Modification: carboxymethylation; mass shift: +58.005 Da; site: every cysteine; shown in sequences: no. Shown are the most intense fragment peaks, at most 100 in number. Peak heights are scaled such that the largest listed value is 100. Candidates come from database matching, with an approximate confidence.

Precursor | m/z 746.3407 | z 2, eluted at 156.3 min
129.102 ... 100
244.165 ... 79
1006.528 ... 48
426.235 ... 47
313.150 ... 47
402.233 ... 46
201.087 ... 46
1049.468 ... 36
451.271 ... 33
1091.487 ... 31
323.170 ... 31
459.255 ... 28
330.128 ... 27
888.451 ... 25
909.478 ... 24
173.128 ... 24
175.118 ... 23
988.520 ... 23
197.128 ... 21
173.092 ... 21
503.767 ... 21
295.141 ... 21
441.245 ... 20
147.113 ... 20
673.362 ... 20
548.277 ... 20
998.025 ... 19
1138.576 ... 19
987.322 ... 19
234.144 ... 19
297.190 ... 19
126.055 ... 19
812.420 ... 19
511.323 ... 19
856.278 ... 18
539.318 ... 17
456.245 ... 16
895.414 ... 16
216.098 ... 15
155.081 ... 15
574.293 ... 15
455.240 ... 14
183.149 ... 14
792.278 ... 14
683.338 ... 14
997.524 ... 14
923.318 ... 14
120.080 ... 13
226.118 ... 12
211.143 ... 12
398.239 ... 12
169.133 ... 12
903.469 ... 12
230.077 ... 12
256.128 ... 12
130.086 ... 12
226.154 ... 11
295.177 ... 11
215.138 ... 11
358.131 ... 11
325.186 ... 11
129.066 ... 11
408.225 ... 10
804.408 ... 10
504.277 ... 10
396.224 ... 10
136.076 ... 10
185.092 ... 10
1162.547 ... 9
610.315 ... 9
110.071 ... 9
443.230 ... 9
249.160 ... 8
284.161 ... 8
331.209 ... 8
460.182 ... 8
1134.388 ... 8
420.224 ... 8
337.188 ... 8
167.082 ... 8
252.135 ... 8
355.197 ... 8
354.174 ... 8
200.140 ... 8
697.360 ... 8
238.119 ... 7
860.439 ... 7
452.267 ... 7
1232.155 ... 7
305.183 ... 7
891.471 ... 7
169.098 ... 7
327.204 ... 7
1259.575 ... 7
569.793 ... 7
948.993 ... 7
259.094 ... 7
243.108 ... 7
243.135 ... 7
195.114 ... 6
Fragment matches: 175.118 y1 +R, 331.209 y3 +GV, 574.293 y5 +NE, 673.362 y6 +V, 337.188 y6++, 888.451 y8 +SQ, 1049.468 y9 +C, 1162.547 y10 +L, 201.087 b2 +AE, 330.128 b3 +E, 443.230 y4-NH3, 173.092 a2
Matches:
- AEELCSQVNEGVR: 0.90
Mods: only the fixed ones; Formula: C59H98N18O25S; Monoisotopic mass: 1490.6671 Da; Precursor mass error: -0.2 ppm; Matched intensity: 14%; Measured neutral mass: 1490.667 Da; Order not shown by the fragments: A1-E2, S6-Q7, N9-E10, G11-V12
Looks chimeric with: LPSQLPGPAKPPPQQPGSAKPPPQQPGSAK, 4+, precursor 746.41. Ions: 147.113 y1, 211.143 b2, 305.183 y3, 426.235 b4, 459.255 y5, 539.318 b5, 812.420 y8, 909.478 y9, 1006.528 y10

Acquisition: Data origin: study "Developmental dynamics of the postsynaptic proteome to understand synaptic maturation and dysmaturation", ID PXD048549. Species in the dataset: Callithrix jacchus and Mus musculus. Sample details: health: normal; time: adult; extract: postsynaptic density fraction. Proteolysis: trypsin. Precursors were fragmented using HCD; instrument: Q Exactive HF-X.